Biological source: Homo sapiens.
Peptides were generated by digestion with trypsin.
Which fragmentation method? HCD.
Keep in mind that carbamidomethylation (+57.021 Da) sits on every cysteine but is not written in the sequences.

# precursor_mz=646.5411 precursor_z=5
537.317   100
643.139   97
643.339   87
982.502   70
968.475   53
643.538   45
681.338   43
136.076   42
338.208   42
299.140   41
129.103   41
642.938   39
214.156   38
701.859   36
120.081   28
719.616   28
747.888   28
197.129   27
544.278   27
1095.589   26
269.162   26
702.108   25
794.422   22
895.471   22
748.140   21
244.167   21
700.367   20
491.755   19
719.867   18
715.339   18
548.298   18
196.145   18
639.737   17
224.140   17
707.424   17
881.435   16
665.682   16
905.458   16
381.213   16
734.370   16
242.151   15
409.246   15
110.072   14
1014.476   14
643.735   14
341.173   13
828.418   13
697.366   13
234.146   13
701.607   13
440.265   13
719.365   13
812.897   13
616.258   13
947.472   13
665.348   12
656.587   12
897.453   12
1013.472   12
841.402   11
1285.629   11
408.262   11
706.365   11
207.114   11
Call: QLLAYEKQNFALGKGDEEVISTLHYFSK
Confidence: good
Modified residues: none | Calculated mass: 3227.6503 Da | Share of listed intensity explained: 56% | Bond coverage: 12 of 27 | Protein: DCC-interacting protein 13-beta (APPL2, Q8NEU8) | Position in protein: 64-91 | Neutral mass: 3227.669 Da | Residues the ladder does not order: Q1-L2, L3-F10, A11-L12, G13-K14, G15-V19, S27-K28
Marked peaks:
  234.15 y2+
  381.21 y3+
  544.28 y4+
  681.34 y5+
  341.17 y5++
  794.42 y6+
  895.47 y7+
  982.50 y8+
  491.76 y8++
  1095.59 y9+
  548.30 y9++
  812.90 y14++
  905.46 y16++
  665.35 y18+++
  242.15 b2+
  129.10 y1-H2O+
  224.14 b2-H2O+
  338.21 b3-NH3+
  408.26 b4-H2O+
  409.25 b4-NH3+
  700.37 b6-H2O+
  214.16 a2+
  642.94 parent-H2O^5
  643.14 parent-NH3^5
  110.07 immonium H
  120.08 immonium F
  136.08 immonium Y
  643.34 parent-NH3^5 13C
  643.54 parent-NH3^5 13C2
  643.74 parent-NH3^5 13C3
  665.68 y18+++ 13C